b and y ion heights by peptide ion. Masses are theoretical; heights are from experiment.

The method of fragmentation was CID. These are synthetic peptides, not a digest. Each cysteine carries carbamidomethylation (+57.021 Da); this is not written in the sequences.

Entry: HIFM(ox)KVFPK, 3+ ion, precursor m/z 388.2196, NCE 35
147.113 (I=468) (y1)
199.613 (I=63) (b3^2+)
244.166 (I=594) (y2)
245.655 (I=266) (y4^2+)
251.150 (I=557) (b2)
273.131 (I=215) (b4^2+)
309.702 (I=240) (y5^2+)
337.178 (I=152) (b5^2+)
391.234 (I=89) (y3)
398.219 (I=240) (b3)
456.754 (I=974) (y7^2+)
460.247 (I=771) (b7^2+)
490.302 (I=809) (y4)
508.773 (I=999) (b8^2+)
513.296 (I=696) (y8^2+)
545.254 (I=443) (b4)
618.397 (I=228) (y5)
673.349 (I=164) (b5)
765.433 (I=25) (y6)
772.417 (I=38) (b6)
919.486 (I=38) (b7)

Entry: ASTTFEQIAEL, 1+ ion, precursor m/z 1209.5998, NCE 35
573.324 (I=70) (y5)
637.283 (I=20) (b6)
702.367 (I=50) (y6)
765.341 (I=100) (b7)
878.425 (I=519) (b8)
949.463 (I=390) (b9)
950.483 (I=50) (y8)
1051.531 (I=20) (y9)
1078.505 (I=999) (b10)

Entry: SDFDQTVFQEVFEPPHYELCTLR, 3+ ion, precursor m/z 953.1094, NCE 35
465.162 (I=30) (b4)
546.269 (I=140) (y8^2+)
593.220 (I=30) (b5)
594.795 (I=20) (y9^2+)
643.322 (I=729) (y10^2+)
662.365 (I=20) (y5)
694.268 (I=40) (b6)
707.843 (I=40) (y11^2+)
781.377 (I=170) (y12^2+)
791.408 (I=30) (y6)
793.336 (I=80) (b7)
830.911 (I=140) (y13^2+)
895.433 (I=140) (y14^2+)
940.405 (I=20) (b8)
1032.996 (I=999) (y16^2+)
1033.960 (I=180) (b17^2+)
1068.463 (I=20) (b9)
1082.530 (I=340) (y17^2+)
1091.530 (I=20) (y8)
1133.054 (I=410) (y18^2+)
1188.583 (I=60) (y9)
1197.506 (I=160) (b10)
1254.597 (I=150) (y20^2+)
1285.636 (I=110) (y10)
1296.574 (I=40) (b11)
1328.131 (I=20) (y21^2+)
1414.678 (I=10) (y11)
1443.643 (I=30) (b12)
1561.747 (I=10) (y12)
1572.685 (I=180) (b13)

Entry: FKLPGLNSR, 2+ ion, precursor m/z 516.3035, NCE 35
276.171 (I=340) (b2)
322.180 (I=20) (y6^2+)
376.194 (I=10) (y3)
378.722 (I=50) (y7^2+)
389.255 (I=390) (b3)
442.769 (I=30) (y8^2+)
486.307 (I=10) (b4)
546.299 (I=30) (y5)
643.352 (I=999) (y6)
756.436 (I=430) (y7)

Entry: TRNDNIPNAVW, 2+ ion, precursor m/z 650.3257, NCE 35
205.097 (I=70) (y1)
304.166 (I=70) (y2)
487.226 (I=20) (b4)
489.246 (I=10) (y4)
498.746 (I=220) (b9^2+)
548.281 (I=999) (b10^2+)
586.298 (I=599) (y5)
601.269 (I=40) (b5)
699.382 (I=30) (y6)
714.353 (I=679) (b6)
811.406 (I=10) (b7)
813.425 (I=20) (y7)
925.449 (I=20) (b8)
996.486 (I=140) (b9)
1042.495 (I=20) (y9)
1095.554 (I=300) (b10)

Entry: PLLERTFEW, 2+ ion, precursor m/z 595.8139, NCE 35
205.097 (I=240) (y1)
211.144 (I=190) (b2)
324.228 (I=70) (b3)
334.140 (I=50) (y2)
355.713 (I=10) (b6^2+)
369.682 (I=50) (y5^2+)
429.248 (I=60) (b7^2+)
453.271 (I=70) (b4)
481.208 (I=60) (y3)
490.745 (I=50) (y7^2+)
493.769 (I=659) (b8^2+)
547.287 (I=120) (y8^2+)
582.256 (I=50) (y4)
609.372 (I=120) (b5)
710.420 (I=160) (b6)
738.357 (I=240) (y5)
857.488 (I=420) (b7)
867.400 (I=360) (y6)
980.484 (I=999) (y7)
986.531 (I=839) (b8)
1093.568 (I=150) (y8)

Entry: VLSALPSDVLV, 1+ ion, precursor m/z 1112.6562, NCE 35
371.229 (I=70) (b4)
484.313 (I=110) (b5)
581.366 (I=10) (b6)
629.350 (I=959) (y6)
668.398 (I=30) (b7)
742.435 (I=160) (y7)
783.425 (I=200) (b8)
813.472 (I=50) (y8)
882.493 (I=999) (b9)
900.504 (I=100) (y9)
995.577 (I=779) (b10)
1013.588 (I=20) (y10)

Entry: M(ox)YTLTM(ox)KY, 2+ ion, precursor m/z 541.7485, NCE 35
182.081 (I=470) (y1)
279.633 (I=120) (y4^2+)
310.176 (I=132) (y2)
311.106 (I=169) (b2)
336.175 (I=36) (y5^2+)
386.699 (I=72) (y6^2+)
412.154 (I=96) (b3)
451.212 (I=999) (b7^2+)
457.212 (I=108) (y3)
468.231 (I=60) (y7^2+)
525.238 (I=698) (b4)
558.259 (I=156) (y4)
626.285 (I=48) (b5)
671.343 (I=144) (y5)
772.391 (I=349) (y6)
773.321 (I=193) (b6)
901.416 (I=590) (b7)
935.454 (I=12) (y7)